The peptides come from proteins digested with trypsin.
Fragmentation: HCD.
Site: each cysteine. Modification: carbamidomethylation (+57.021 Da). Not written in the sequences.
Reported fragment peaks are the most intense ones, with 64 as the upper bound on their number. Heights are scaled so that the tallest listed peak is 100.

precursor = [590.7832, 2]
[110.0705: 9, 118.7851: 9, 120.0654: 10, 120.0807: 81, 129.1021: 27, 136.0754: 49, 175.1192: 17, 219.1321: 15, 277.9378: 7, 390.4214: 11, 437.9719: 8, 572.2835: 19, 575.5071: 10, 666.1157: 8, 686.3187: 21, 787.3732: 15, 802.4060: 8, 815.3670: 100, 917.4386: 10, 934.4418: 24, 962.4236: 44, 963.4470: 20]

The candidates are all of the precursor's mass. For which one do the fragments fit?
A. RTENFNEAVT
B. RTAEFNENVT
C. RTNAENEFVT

C
b and y ions matched in the spectrum: 3 for A, 3 for B and 6 for C.

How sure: almost certain, 99%
Peak identities:
ion	m/z
b7+	815.3670
imm F	120.0807
b8+	962.4236
b6+	686.3187
b5+	572.2835
y2+	219.1321
y1+	120.0654